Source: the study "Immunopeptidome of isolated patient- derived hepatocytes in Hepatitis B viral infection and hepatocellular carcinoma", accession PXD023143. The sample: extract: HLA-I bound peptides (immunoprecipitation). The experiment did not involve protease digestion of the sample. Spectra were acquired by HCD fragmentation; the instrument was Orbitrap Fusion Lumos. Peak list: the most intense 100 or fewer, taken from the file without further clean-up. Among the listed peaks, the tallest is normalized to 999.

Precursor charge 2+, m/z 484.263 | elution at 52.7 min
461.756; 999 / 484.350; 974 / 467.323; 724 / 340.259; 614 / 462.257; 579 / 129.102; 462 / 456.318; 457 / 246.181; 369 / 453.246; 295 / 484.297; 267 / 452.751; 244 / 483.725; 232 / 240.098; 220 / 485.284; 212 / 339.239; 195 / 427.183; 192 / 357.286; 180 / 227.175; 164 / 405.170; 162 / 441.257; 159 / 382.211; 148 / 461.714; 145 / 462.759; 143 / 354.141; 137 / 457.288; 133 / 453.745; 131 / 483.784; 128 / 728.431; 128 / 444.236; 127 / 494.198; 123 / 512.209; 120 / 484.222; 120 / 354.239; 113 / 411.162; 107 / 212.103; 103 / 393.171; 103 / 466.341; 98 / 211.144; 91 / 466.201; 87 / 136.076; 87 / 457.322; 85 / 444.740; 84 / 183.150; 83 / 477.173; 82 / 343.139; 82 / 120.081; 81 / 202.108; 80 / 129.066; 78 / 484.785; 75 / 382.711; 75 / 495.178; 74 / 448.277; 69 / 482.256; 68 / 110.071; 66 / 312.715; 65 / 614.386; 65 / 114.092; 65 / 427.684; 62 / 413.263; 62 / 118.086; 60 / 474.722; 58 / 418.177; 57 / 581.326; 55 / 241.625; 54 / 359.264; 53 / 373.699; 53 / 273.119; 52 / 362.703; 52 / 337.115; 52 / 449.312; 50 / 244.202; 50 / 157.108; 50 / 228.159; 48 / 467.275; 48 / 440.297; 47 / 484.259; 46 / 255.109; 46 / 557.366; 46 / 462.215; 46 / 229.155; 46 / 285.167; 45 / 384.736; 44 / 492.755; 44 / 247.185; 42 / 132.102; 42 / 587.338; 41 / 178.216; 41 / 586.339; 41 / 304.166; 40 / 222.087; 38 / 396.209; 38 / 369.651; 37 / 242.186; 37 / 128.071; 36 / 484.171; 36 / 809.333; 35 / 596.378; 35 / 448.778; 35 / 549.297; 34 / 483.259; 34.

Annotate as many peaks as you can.
118.086: y1 +V
246.181: y2 +K
359.264: y3 +L
456.318: y4 +P
557.366: y5 +T
614.386: y6 +G
728.431: y7 +N
240.098: b2 +[Gln->pyro-Glu]-QQ
354.141: b3 +N
411.162: b4 +G
512.209: b5 +T
229.155: y2-NH3
596.378: y6-H2O
222.087: b2-H2O
337.115: b3-NH3
494.198: b5-H2O
495.178: b5-NH3
212.103: a2
255.109: int(NGT-H2O)
273.119: int(NGT)
339.239: int(PLK)
247.185: y2 M+1
457.322: y4 M+1

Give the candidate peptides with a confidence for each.
[Gln->pyro-Glu]-QQNGTPLKV - near certain

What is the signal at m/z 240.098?
What appears at m/z 240.098 is b2, namely the first 2 residues (QQ), charge 1+.

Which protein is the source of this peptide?
Protein PRRC2B (PRRC2B, Q5JSZ5), residues 1459 to 1467.

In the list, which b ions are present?
b2, b3, b4 and b5.